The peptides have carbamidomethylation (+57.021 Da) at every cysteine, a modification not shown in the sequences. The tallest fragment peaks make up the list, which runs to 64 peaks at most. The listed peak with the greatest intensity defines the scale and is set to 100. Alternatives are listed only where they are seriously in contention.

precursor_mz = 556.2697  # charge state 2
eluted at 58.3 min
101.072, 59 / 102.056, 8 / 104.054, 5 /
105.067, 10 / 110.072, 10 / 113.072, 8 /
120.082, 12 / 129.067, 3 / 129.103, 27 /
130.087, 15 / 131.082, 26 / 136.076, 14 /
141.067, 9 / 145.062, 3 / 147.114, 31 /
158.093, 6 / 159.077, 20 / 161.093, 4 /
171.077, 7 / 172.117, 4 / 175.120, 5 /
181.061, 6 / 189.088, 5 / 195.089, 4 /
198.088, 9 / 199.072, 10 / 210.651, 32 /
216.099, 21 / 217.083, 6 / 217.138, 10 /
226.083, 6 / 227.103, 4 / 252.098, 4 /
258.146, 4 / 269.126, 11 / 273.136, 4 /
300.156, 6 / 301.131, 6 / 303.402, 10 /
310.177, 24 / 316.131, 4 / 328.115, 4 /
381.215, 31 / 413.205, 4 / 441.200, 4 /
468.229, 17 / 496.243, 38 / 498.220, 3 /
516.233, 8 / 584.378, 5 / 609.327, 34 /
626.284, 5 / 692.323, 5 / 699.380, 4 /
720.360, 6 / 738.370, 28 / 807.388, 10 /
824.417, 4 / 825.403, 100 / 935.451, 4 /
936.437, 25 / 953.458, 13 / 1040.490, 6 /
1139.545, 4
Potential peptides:
1. ASQSEIDAYK	high
Elemental formula: C47H74N12O19
Precursor error: +5.0 ppm
Share of listed intensity explained: 74%
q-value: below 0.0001
Protein match: ATP synthase subunit d, mitochondrial (ATPsynD, Q24251)
Protein positions: 96-105
Organism: Drosophila melanogaster
Neutral mass: 1110.525 Da
Residues whose order the peaks leave open: none
Peak identities: 147.114: y1 | 310.177: y2 | 381.215: y3 | 496.243: y4 | 609.327: y5 | 738.370: y6 | 825.403: y7 | 413.205: y7++ | 953.458: y8 | 1040.490: y9 | 159.077: b2 | 129.103: y1-H2O | 130.087: y1-NH3 | 720.360: y6-H2O | 807.388: y7-H2O | 935.451: y8-H2O | 936.437: y8-NH3 | 468.229: y8-H2O++ | 141.067: b2-H2O | 269.126: b3-H2O | 131.082: a2 | 189.088: internal SE-CO | 198.088: internal SQ-H2O | 199.072: internal SE-H2O | 216.099: internal SQ | 217.083: internal SE | 300.156: internal IDA | 101.072: imm Q | 102.056: imm E | 136.076: imm Y

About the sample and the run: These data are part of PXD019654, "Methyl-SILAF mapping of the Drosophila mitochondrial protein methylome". Organism: Drosophila melanogaster. The sample was digested using trypsin. Precursor fragmentation: HCD.